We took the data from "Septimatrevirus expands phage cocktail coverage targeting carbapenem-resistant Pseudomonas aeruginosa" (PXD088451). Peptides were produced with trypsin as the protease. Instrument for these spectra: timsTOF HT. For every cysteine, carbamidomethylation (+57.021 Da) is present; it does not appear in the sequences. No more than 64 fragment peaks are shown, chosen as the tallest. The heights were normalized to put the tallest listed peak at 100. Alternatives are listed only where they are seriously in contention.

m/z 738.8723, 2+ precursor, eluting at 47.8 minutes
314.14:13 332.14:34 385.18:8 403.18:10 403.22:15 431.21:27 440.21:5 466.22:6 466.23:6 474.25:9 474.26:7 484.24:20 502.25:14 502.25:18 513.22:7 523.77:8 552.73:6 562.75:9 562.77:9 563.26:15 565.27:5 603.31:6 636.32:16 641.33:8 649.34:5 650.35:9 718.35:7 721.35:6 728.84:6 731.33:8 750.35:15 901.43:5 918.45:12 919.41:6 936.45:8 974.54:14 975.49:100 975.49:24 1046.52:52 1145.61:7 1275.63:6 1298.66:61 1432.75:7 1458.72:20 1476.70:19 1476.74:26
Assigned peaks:
314.14  b3-H2O
332.14  b3
403.22  a4
431.21  b4
484.24  b5-H2O
502.25  b5
523.77  y9++
603.31  y5
975.49  y8
1046.52  y9
1145.61  y10
Hits:
* TTEVAPFQDNQVK, 0.90
PTMs: none
Formula: C64H101N17O23
Monoisotopic mass: 1475.7256 Da
Error: +3.0 ppm
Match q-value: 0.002
Neutral mass: 1475.730 Da